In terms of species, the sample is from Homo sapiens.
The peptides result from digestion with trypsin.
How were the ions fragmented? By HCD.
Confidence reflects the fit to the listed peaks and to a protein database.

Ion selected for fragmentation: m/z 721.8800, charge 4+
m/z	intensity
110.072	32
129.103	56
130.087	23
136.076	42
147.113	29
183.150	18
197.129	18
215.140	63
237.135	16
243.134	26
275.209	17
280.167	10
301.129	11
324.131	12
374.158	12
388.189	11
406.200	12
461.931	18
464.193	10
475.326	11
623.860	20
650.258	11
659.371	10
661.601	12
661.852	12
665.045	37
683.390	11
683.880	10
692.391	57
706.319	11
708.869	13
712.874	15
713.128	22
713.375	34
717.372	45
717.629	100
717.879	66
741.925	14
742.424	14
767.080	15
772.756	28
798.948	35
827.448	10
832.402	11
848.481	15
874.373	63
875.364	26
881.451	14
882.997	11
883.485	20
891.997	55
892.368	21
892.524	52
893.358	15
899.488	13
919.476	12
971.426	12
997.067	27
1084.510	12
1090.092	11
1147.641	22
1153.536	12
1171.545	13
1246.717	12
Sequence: EIYYHGEPISVNVHVTNNTNKTVKK (99%)
Modifications: none
Precursor mass error: +1.0 ppm
Intensity explained: 74%
Protein match: Beta-arrestin-1 (ARRB1, P49407)
Protein positions: 206-230
Peak labels: 110.072 is immonium H, 129.103 is y1-H2O, 130.087 is y1-NH3, 136.076 is immonium Y, 147.113 is y1, 215.140 is a2, 237.135 is int. VH, 243.134 is b2, 275.209 is y2, 301.129 is int. YH, 324.131 is int. HGE, 388.189 is b3-H2O, 406.200 is b3, 461.931 is y12+++, 464.193 is int. YYH, 475.326 is y4, 623.860 is y11++, 665.045 is y18+++, 683.390 is y12-H2O++, 683.880 is y12-NH3++, 692.391 is y12++, 706.319 is b5, 717.372 is p-H2O++++, 717.629 is p-NH3++++, 717.879 is p-NH3++++ isotope, 741.925 is y13++, 742.424 is y13++ isotope, 772.756 is y21+++, 798.948 is y14++, 848.481 is y15++, 874.373 is b7-H2O, 881.451 is y23+++, 882.997 is y16-H2O++, 883.485 is y16-NH3++, 891.997 is y16++, 971.426 is b8-H2O, 997.067 is y18++, 1090.092 is y20++, 1147.641 is y10, 1171.545 is b10-H2O, 1246.717 is y11